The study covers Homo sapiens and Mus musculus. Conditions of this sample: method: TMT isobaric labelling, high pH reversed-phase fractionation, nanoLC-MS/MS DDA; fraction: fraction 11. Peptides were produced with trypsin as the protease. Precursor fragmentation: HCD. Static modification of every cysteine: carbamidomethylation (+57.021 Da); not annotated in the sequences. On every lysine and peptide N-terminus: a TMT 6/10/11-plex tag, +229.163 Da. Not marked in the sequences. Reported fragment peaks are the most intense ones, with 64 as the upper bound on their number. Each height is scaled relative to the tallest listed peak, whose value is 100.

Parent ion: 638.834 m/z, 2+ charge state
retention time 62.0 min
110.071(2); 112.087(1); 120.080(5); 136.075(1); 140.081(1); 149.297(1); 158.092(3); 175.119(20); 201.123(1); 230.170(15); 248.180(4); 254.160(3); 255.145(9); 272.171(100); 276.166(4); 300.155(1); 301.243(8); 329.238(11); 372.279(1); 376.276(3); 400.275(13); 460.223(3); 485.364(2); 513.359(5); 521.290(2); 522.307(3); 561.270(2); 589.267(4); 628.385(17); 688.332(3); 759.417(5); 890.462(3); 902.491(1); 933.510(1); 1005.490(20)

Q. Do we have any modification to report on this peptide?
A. No, there is none to report.

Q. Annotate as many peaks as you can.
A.
- 175.119: y1
- 272.171: y2
- 329.238: b1
- 400.275: b2
- 513.359: b3
- 628.385: b4
- 890.462: b6
- 1005.490: b7
- 158.092: y1-17
- 254.160: y2-18
- 255.145: y2-17
- 301.243: a1
- 372.279: a2
- 485.364: a3
- 300.155: internal AID
- 112.087: immonium R-17
- 230.170: cleaved tag

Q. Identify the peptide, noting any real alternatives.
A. VAIDMMDPR, firm, 99%

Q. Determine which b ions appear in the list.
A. b1, b2, b3, b4, b6 and b7.

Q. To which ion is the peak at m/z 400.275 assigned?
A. What appears at m/z 400.275 is b2, namely the first 2 residues (VA), charge 1+.

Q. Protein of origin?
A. Syntaxin-5 (Stx5, Q8K1E0, Mus musculus), residues 243 to 251; the same sequence is also encoded elsewhere (other genes: 1).